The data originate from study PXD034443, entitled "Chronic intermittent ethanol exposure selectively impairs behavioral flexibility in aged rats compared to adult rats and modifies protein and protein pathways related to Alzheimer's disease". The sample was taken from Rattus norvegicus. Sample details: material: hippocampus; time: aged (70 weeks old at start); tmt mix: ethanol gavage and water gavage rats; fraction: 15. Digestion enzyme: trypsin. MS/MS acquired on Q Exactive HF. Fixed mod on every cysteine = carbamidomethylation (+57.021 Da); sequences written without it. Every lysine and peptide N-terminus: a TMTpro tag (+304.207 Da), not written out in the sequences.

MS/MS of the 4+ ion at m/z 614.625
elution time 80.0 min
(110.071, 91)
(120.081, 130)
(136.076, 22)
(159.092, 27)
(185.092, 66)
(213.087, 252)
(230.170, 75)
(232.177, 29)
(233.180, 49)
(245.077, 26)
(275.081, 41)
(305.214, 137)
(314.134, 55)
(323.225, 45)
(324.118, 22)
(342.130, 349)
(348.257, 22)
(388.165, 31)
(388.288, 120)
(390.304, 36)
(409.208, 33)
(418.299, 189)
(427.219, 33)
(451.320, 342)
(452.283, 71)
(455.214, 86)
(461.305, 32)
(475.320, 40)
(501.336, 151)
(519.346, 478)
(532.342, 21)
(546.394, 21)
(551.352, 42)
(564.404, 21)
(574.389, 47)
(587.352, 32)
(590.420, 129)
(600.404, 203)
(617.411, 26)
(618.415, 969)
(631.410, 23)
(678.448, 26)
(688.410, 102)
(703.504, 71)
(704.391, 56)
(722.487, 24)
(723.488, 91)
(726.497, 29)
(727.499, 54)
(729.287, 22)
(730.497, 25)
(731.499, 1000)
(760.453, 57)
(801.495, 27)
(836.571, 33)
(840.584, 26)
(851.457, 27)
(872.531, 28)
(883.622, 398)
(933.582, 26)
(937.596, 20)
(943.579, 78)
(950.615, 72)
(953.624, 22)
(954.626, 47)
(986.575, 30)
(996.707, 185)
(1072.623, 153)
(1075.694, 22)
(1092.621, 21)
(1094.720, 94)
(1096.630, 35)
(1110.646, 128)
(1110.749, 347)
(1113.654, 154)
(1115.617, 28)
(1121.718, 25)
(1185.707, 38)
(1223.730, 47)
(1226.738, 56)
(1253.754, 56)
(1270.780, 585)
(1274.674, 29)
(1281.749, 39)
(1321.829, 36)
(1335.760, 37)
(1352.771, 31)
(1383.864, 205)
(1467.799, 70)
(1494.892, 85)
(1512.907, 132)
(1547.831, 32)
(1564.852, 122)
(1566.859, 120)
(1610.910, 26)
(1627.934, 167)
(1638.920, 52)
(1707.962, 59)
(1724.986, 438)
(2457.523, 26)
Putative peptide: LTVLPDELCNLKK - confident, 99%
PTMs: only the fixed ones
Elemental formula: C92[13C]21H194N20[15N]6O30S
Theoretical neutral mass: 2454.4702 Da
Explained intensity: 71%
Bonds covered: 12 of 12
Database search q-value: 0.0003
Protein's organism: Rattus norvegicus
Assignments:
* 185.092 = internal PD-CO
* 213.087 = internal PD
* 245.077 = internal DE
* 275.081 = internal CN
* 305.214 = whole tag
* 324.118 = internal PDE-H2O
* 342.130 = internal PDE
* 388.165 = internal LCN
* 390.304 = a1+
* 418.299 = b1+
* 451.320 = y1+
* 455.214 = internal LPDE
* 501.336 = b2-H2O+
* 519.346 = b2+
* 546.394 = internal LK
* 590.420 = a3+
* 600.404 = b3-H2O+
* 618.415 = b3+
* 703.504 = a4+
* 729.287 = internal PDELCN
* 731.499 = b4+
* 883.622 = y2+
* 943.579 = b6+
* 996.707 = y3+
* 1072.623 = b7+
* 1110.749 = y4+
* 1185.707 = b8+
* 1253.754 = y5-NH3+
* 1270.780 = y5+
* 1383.864 = y6+
* 1494.892 = y7-H2O+
* 1512.907 = y7+
* 1610.910 = y8-NH3+
* 1627.934 = y8+
* 1707.962 = y9-NH3+
* 1724.986 = y9+